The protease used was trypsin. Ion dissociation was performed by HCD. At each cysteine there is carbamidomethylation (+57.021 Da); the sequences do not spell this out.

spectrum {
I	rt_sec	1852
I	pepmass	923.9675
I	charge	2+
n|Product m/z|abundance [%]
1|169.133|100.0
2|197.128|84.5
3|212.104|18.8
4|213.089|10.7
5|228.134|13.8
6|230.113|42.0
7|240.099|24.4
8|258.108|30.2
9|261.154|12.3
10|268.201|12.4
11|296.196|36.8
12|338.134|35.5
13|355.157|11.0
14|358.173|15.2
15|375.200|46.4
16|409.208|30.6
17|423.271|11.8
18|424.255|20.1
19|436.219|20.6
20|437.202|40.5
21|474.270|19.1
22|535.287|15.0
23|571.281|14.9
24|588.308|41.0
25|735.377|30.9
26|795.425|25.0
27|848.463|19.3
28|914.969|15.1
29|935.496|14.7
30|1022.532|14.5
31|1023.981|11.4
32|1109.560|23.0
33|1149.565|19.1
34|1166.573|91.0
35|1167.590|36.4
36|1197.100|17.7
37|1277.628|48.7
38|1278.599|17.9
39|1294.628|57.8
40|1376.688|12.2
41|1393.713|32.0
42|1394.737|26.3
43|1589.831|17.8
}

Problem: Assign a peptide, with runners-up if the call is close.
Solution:
  QEPVVQGSSSLFNVNNK [high]

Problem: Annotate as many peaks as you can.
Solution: y2 261.154, y3 375.200, y4 474.270, y5 588.308, y6 735.377, y7 848.463, y8 935.496, y9 1022.532, y10 1109.560, y11 1166.573, y12 1294.628, y13 1393.713, y15 1589.831, y15^2 795.425, b2 258.108, b3 355.157, y3-NH3 358.173, y5-NH3 571.281, y11-NH3 1149.565, y12-NH3 1277.628, y13-NH3 1376.688, b2-H2O 240.099, b3-NH3 338.134, b4-H2O 436.219, b4-NH3 437.202, b5-H2O 535.287, a2 230.113, precursor-H2O^2 914.969, internal PV-CO 169.133, internal PV 197.128, internal VQ 228.134, internal PVV 296.196, internal PVVQ 424.255

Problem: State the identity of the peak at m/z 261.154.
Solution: m/z 261.154 = y2; the last 2 residues (NK), charge 1+.

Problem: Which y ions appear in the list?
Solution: y2, y3, y4, y5, y6, y7, y8, y9, y10, y11, y12, y13 and y15.